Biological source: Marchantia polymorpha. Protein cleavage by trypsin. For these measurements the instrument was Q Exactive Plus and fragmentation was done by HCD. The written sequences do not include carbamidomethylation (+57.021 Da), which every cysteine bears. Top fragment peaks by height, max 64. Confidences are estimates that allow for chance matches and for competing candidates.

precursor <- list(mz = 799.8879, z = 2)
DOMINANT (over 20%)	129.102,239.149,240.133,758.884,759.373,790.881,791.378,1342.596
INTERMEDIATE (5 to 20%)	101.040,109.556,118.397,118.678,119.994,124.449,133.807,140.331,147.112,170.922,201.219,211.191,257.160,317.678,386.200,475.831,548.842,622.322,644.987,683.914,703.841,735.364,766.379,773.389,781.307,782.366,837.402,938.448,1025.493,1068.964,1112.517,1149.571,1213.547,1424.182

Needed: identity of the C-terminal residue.
Lysine, symbol K.

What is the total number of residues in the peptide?
Number of residues: 15.

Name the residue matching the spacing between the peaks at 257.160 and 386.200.
With a residue mass of 129.043, glutamate (E) matches the gap of 129.040.

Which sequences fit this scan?
QKETSSTAGM[+15.9949]QTSVK, high, 99%

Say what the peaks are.
y1-18 (129.102), y1 (147.112), b2-18 (239.149), b2-17 (240.133), b2 (257.160), b3 (386.200), y7 (766.379), precursor-18^2 (790.881), precursor-17^2 (791.378), y8 (837.402), y9 (938.448), y10 (1025.493), y11 (1112.517), y12-64 (1149.571), y12 (1213.547), y13 (1342.596)